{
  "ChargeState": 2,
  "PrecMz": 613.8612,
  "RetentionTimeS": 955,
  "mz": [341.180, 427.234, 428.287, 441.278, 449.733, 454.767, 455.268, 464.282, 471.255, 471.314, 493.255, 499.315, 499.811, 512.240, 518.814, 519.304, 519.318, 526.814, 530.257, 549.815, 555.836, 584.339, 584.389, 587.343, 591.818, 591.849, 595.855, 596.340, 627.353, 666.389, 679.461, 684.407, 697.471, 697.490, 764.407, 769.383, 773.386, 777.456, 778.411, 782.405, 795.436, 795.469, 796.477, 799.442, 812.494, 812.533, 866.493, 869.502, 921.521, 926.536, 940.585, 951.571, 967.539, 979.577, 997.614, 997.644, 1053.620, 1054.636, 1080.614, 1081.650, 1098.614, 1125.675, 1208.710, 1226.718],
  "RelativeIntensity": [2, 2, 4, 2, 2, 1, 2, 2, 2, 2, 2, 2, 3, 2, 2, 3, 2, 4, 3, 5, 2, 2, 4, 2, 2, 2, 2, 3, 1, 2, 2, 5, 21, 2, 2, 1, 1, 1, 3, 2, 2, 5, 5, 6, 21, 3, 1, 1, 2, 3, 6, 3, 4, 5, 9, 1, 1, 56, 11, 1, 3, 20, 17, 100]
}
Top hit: TAGGKDLRPALK
P(correct): 99%
Alternatives: none
Elemental formula: C53H95N17O16 | Error: -5.2 ppm | Bond coverage: 10 of 11 | Protein: DNA-directed RNA polymerase subunit beta' (rpoC, P0A8T8) | Location: 1068-1079 | Organism: Escherichia coli | Order taken from the database: P9-A10
Fragment matches:
1226.718 p+
1054.636 y10+
697.471 y6+
812.494 y7+
1125.675 y11+
1080.614 b11+
997.614 y9+
940.585 y8+
799.442 b8+
795.469 y7-NH3+
967.539 b10+
584.389 y5+
428.287 y4+
519.304 y10-NH3++
530.257 b6+
499.315 y9++
519.318 y10-H2O++ iso1
518.814 y10-H2O++
512.240 b6-H2O+

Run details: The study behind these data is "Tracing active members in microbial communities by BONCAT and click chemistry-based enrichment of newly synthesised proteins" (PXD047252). Species listed for the study: Saccharomyces cerevisiae and Escherichia coli str. K-12 substr. W3110. Sample conditions: extract: newly synthesised protein eluate (amino acid-blocked streptavidin beads). Enzyme used for proteolysis: trypsin. Acquisition was done on Bruker Daltonics timsTOF series.